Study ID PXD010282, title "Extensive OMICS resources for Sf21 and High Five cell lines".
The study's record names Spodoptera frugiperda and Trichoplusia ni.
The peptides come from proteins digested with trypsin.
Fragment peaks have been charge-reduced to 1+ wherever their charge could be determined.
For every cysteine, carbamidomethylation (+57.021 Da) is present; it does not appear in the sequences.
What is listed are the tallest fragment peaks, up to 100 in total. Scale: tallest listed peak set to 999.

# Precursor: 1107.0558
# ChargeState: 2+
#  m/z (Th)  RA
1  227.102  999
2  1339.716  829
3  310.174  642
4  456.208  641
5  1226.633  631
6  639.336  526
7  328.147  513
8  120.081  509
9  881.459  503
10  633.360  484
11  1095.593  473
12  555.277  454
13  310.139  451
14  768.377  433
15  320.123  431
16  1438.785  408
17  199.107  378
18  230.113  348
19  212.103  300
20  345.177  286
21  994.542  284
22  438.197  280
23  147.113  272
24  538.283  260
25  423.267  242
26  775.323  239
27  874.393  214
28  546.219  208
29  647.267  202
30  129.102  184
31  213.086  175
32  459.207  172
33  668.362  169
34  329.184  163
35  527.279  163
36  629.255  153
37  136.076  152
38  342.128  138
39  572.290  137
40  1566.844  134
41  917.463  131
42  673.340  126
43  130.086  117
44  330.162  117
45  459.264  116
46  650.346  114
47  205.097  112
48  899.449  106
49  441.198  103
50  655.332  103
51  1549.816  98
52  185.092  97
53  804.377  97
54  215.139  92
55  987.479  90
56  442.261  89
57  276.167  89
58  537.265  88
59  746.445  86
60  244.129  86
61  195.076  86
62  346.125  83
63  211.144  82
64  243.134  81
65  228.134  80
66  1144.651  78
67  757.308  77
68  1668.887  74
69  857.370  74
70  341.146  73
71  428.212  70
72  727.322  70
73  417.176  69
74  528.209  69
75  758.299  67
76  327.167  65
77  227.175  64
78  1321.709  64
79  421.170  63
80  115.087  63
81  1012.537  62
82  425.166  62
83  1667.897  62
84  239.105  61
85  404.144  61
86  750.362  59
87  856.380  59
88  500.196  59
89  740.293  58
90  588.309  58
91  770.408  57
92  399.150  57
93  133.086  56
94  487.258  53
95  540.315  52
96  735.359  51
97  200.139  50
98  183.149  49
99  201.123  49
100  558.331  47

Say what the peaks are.
120.081 = F immonium, 129.102 = y1-H2O, 130.086 = y1-NH3, 136.076 = Y immonium, 147.113 = y1, 185.092 = internal DP-CO, 199.107 = internal PE-CO, 200.139 = internal QV-CO, 205.097 = b2, 212.103 = internal TQ-H2O, 213.086 = internal DP, 215.139 = internal TL, 227.102 = internal PE, 227.175 = internal LL, 228.134 = internal QV, 230.113 = internal TQ, 243.134 = internal LE, 310.174 = y2, 320.123 = b3, 329.184 = internal TQV, 342.128 = internal DPE, 346.125 = internal ETD, 399.150 = internal GDPE, 417.176 = b4, 456.208 = internal PETQ, 459.207 = internal LETD, 459.264 = internal LMTL, 528.209 = b5-H2O, 538.283 = y4, 546.219 = b5, 555.277 = internal PETQV, 629.255 = b6-H2O, 639.336 = y5, 647.267 = b6, 668.362 = internal PETQVL, 750.362 = y6-H2O, 757.308 = b7-H2O, 758.299 = b7-NH3, 768.377 = y6, 775.323 = b7, 856.380 = b8-H2O, 857.370 = b8-NH3, 874.393 = b8, 881.459 = y7, 987.479 = b9, 994.542 = y8, 1095.593 = y9, 1226.633 = y10, 1321.709 = y11-H2O, 1339.716 = y11, 1438.785 = y12, 1549.816 = y13-NH3, 1566.844 = y13, 1667.897 = y14, 1668.887 = y14 isotope

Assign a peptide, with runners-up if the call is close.
FGDPETQVLMTLLETDLYK
ID confidence: confident

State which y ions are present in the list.
y1, y2, y4, y5, y6, y7, y8, y9, y10, y11, y12, y13 and y14.

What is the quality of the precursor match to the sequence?
Theory gives m/z 1107.0559; the error is then -0.1 ppm.

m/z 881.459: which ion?
Assignment for m/z 881.459: y7, i.e. the last 7 residues (LETDLYK), charge 1+.

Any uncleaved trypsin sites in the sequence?
The peptide contains none.